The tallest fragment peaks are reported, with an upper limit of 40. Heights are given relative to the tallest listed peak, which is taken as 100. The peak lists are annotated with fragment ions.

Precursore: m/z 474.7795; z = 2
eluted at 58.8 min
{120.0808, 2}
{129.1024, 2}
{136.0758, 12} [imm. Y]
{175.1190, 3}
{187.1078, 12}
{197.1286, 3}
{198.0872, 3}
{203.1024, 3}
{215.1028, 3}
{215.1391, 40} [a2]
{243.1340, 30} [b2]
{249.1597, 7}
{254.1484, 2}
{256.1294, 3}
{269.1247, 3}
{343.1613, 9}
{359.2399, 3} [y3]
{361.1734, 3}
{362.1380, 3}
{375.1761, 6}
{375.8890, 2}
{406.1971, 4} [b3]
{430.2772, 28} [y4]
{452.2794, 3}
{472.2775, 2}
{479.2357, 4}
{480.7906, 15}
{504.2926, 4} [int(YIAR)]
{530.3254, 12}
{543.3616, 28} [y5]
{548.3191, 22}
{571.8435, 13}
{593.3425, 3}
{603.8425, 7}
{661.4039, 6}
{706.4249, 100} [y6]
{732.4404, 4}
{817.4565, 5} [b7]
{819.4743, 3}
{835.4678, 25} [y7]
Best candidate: LEYIARAI, 0.85; else LEYIVGRV, 0.15
PTMs: none
Molecular formula: C44H73N11O12
Theoretical neutral mass: 947.5440 Da
Error: +0.5 ppm
Explained intensity: 63%
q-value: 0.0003
Protein match: Nuclear pore complex protein Nup155 (NUP155, O75694)
Observed mass: 947.544 Da
Residues whose order the peaks leave open: R6-A7

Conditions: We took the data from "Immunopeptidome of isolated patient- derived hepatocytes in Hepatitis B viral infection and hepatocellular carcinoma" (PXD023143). Sample species: Homo sapiens. Experimental condition: extract: HLA-I bound peptides (immunoprecipitation). Digestion: none; peptides measured without protease treatment. Instrument = Orbitrap Fusion Lumos; fragmentation = HCD.